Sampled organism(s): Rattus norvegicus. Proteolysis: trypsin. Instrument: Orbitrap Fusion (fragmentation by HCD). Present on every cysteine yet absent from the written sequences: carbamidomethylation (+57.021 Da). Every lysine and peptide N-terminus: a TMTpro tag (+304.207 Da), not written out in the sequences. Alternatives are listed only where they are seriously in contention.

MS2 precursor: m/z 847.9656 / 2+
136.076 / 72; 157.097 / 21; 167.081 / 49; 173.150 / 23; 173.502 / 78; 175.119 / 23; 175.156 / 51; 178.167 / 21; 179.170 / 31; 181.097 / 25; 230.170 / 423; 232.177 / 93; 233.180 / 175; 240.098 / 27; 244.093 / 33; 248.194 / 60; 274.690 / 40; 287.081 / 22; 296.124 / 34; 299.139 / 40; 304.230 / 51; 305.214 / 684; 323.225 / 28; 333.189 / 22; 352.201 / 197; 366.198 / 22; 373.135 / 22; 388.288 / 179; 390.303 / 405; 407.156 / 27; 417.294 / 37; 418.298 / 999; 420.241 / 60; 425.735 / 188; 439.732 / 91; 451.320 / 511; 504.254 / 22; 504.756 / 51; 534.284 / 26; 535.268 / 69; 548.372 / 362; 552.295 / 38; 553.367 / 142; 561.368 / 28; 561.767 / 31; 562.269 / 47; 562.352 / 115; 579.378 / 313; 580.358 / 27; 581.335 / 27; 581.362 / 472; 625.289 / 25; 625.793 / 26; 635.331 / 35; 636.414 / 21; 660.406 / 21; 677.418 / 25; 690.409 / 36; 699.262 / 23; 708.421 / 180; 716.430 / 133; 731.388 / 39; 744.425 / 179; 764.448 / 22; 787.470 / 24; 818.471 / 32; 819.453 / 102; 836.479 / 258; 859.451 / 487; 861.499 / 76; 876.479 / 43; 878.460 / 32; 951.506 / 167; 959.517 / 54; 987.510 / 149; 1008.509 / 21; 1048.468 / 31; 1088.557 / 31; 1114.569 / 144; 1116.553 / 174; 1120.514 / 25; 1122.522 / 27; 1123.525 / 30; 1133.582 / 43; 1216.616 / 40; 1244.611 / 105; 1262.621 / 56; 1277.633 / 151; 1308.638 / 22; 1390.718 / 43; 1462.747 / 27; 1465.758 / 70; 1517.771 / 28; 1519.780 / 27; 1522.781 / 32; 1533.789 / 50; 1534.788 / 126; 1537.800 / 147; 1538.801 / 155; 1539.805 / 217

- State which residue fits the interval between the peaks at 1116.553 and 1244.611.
  Here the gap is 128.058, a match for glutamine (Q) with its residue mass of 128.059.

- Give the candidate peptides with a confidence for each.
  LYYDQEQK, near certain

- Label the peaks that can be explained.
  m/z 136.076: imm Y
m/z 244.093: int DQ
m/z 305.214: tag ion
m/z 373.135: int DQE
m/z 390.303: a1
m/z 407.156: int YDQ
m/z 418.298: b1
m/z 451.320: y1
m/z 553.367: a2
m/z 561.368: y2-H2O
m/z 562.352: y2-NH3
m/z 579.378: y2
m/z 581.362: b2
m/z 690.409: y3-H2O
m/z 708.421: y3
m/z 716.430: a3
m/z 744.425: b3
m/z 818.471: y4-H2O
m/z 819.453: y4-NH3
m/z 836.479: y4
m/z 859.451: b4
m/z 951.506: y5
m/z 959.517: a5
m/z 987.510: b5
m/z 1088.557: a6
m/z 1114.569: y6
m/z 1116.553: b6
m/z 1216.616: a7
m/z 1244.611: b7
m/z 1277.633: y7